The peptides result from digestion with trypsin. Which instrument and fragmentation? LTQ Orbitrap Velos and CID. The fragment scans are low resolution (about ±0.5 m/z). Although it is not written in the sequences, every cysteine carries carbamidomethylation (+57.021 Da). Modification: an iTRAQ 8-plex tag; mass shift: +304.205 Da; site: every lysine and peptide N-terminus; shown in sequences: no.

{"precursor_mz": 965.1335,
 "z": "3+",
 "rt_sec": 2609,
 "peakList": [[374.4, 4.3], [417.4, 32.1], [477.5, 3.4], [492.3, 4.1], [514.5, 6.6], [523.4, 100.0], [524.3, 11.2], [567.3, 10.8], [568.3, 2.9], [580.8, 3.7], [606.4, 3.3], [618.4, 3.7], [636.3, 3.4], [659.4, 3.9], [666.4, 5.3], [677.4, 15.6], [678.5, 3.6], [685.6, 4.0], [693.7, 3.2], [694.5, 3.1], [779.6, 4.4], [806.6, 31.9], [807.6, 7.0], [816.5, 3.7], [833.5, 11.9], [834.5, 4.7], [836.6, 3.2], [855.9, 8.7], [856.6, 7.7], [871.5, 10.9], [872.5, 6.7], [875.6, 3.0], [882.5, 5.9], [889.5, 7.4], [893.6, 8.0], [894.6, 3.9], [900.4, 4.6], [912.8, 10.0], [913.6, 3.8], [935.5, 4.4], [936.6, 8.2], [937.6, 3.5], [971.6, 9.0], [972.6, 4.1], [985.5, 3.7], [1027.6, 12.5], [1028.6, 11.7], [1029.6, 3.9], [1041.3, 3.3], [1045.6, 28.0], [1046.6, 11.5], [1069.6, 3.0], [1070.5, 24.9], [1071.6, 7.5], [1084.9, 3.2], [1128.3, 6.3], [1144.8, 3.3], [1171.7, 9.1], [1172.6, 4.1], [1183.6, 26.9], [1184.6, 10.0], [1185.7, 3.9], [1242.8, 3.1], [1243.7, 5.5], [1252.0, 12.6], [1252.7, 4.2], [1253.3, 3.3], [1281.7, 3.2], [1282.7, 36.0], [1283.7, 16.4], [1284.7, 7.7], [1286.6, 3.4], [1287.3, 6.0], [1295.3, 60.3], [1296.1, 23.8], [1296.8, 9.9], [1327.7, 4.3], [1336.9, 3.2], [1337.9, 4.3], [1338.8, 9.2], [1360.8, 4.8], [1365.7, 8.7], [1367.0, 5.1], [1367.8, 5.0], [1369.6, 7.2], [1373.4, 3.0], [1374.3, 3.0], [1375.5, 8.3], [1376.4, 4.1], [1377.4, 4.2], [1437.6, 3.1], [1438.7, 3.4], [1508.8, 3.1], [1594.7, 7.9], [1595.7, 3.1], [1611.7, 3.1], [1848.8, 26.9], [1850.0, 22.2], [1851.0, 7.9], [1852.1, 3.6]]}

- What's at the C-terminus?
  Residue: arginine (R).

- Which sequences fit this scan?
  SCSSSSAVIVPQPEDPDRANTSER (99%)

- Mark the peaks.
  417.4,y(7)++
492.3,y(4)
523.4,y(9)++
580.8,y(10)++
606.4,y(5)
659.4,y(6)-H2O
677.4,y(6)
678.5,y(6) 13C
806.6,y(14)++
833.5,y(7)
834.5,y(7) 13C
855.9,y(15)++
882.5,b(6)-H2O
900.4,b(6)
912.8,y(16)++
971.6,b(7)
972.6,b(7) 13C
1027.6,y(9)-H2O
1045.6,y(9)
1046.6,y(9) 13C
1070.5,b(8)
1071.6,b(8) 13C
1128.3,y(21)++
1144.8,b(19)++
1171.7,y(22)++
1183.6,b(9)
1184.6,b(9) 13C
1252.0,y(23)++ or b(21)++
1282.7,b(10)
1283.7,b(10) 13C
1295.3,b(22)++
1594.7,y(14)-NH3
1595.7,y(14)-NH3 13C
1611.7,y(14)
1848.8,b(15)
1850.0,b(15) 13C